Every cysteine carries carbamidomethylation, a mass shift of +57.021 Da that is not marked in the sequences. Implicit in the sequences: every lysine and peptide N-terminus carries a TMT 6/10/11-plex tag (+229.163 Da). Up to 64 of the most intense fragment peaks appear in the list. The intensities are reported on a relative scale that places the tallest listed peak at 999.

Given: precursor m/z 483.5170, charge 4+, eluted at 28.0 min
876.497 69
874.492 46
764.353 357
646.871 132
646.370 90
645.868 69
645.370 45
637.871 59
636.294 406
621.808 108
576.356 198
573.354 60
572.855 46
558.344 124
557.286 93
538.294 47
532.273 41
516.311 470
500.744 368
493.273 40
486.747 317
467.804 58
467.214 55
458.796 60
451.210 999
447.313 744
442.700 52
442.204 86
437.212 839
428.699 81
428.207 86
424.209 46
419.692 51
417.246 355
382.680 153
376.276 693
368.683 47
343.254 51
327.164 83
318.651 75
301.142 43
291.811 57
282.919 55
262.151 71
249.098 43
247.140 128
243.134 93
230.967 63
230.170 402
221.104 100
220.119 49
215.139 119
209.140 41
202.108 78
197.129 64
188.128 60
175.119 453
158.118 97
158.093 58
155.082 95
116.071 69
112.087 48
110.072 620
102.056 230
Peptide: D[Dehydrated]GHDQHVLELEAK (0.45) or DGHD[Dehydrated]QHVLELEAK (0.45)
Positional isomers that this scan does not fully resolve.
Taxon: Mus musculus | Measured neutral mass: 1930.039 Da
Identified fragments for the first candidate:
- imm E, 102.06
- imm H, 110.07
- LE-CO internal, 215.14
- whole tag, 230.17
- LE internal, 243.13
- b6³⁺, 301.14
- b4²⁺, 318.65
- y1, 376.28
- b5²⁺, 382.68
- b6-H2O²⁺, 442.20
- b6-NH3²⁺, 442.70
- y2, 447.31
- b6²⁺, 451.21
- a3, 493.27
- b7²⁺, 500.74
- b8²⁺, 557.29
- y3-H2O, 558.34
- y3, 576.36
- b9²⁺, 621.81
- b4, 636.29
- b5, 764.35

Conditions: Source species: Mus musculus. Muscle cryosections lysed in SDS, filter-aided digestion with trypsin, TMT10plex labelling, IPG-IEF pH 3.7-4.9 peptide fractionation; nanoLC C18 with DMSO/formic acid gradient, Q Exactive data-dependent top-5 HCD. Conditions of this sample: strain: C57BL/6 background; material: tibialis anterior muscle; health: mixed: healthy and Duchenne muscular dystrophy models; time: 16 weeks of age; multiplexed genotypes: wild type, mdx, mdx52 (3 mice each); fraction: IEF fraction 62. Proteolysis was carried out with trypsin. Fragmentation was carried out by HCD, with Q Exactive as the instrument.